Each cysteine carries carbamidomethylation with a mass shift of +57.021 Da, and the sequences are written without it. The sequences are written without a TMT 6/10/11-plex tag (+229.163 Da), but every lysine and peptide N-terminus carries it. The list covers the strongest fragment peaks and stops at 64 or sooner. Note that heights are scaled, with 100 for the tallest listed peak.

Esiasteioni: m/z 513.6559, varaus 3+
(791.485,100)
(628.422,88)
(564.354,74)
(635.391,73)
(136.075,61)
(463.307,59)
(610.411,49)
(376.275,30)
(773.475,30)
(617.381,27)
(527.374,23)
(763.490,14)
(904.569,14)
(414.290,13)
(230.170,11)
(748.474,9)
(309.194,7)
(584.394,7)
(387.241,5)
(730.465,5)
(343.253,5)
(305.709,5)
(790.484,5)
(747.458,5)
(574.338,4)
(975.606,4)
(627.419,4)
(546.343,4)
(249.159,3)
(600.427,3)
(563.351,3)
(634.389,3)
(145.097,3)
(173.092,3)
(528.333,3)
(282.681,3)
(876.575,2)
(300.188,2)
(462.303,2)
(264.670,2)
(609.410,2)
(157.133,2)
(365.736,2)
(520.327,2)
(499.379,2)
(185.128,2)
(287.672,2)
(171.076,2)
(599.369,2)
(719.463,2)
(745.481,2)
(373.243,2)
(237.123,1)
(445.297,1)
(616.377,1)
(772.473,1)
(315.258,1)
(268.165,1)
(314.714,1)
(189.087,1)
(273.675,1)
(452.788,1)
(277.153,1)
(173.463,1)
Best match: LALTYIATSK
Confidence: firm
PTMs: only the fixed ones
Formula: C66[13C]8H125N13[15N]2O19
Precursor mass error: -1.7 ppm
Matched intensity: 91%
Cleavages seen: 9 of 9
Neutral mass: 1537.946 Da
Ions assigned: y1+ (376.275) | y2+ (463.307) | y3+ (564.354) | y3++ (282.681) | y4+ (635.391) | y5+ (748.474) | b1+ (343.253) | b2+ (414.290) | b3+ (527.374) | b4+ (628.422) | b5+ (791.485) | b6+ (904.569) | b7+ (975.606) | y2-H2O+ (445.297) | y3-H2O+ (546.343) | y3-H2O++ (273.675) | y4-H2O+ (617.381) | y4-H2O++ (309.194) | y5-H2O+ (730.465) | y5-H2O++ (365.736) | b4-H2O+ (610.411) | b5-H2O+ (773.475) | a1+ (315.258) | a3+ (499.379) | a4+ (600.427) | a5+ (763.490) | a6+ (876.575) | int AT-CO (145.097) | int AL-CO (157.133) | int TS-H2O (171.076) | int AT (173.092) | int AL (185.128) | int TS (189.087) | int YI-CO (249.159) | int YI (277.153) | Imm-Y (136.075) | intact tag (230.170)

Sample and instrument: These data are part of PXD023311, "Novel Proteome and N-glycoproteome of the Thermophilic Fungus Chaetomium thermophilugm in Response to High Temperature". Sample origin: Thermochaetoides thermophila. Experimental condition: strain: CGMCC 3.17990; material: mycelium; medium: CCM medium; time: 3 days growth; temperature: 30, 50 and 55 °C mixed in one TMT set; fraction: 18. The digestion used trypsin. Fragmentation by HCD; spectra measured on Q Exactive Plus.